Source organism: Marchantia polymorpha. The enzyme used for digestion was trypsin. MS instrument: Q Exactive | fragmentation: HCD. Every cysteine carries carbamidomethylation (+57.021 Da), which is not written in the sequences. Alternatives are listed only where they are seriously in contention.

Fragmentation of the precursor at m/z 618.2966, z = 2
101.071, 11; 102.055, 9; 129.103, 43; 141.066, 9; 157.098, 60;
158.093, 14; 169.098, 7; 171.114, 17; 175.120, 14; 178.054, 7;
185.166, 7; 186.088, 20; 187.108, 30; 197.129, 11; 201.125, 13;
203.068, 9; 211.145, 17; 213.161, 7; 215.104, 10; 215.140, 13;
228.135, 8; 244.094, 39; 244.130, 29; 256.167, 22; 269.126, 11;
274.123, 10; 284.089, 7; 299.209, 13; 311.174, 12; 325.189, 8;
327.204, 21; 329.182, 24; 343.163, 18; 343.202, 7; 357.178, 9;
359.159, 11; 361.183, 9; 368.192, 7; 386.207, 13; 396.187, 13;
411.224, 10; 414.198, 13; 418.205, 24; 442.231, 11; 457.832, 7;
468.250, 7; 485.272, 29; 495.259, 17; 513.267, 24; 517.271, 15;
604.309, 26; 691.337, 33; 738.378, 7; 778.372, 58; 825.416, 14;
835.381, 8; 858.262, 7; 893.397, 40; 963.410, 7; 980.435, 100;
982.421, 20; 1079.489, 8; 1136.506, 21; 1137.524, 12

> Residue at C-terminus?
R = arginine.

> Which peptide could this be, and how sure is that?
1. VGVSDSSSVGGER | high, 99%

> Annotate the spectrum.
y10 = 980.44; b2 = 157.10; y8 = 778.37; a2 = 129.10; y9 = 893.40; int. GGE = 244.09; y7 = 691.34; int. VS = 187.11; int. GVS = 244.13; y6 = 604.31; y4 = 418.21; b3 = 256.17; y12 = 1136.51; int. VGGE = 343.16; y5 = 517.27; y1 = 175.12; y1-NH3 = 158.09; int. GVSD = 359.16; int. SD = 203.07; y3 = 361.18; imm E = 102.06; b4-H2O = 325.19; y11 = 1079.49; int. VS-H2O = 169.10; y10-NH3 = 963.41; b4 = 343.20

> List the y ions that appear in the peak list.
y1, y3, y4, y5, y6, y7, y8, y9, y10, y11 and y12.

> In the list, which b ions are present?
b2, b3 and b4.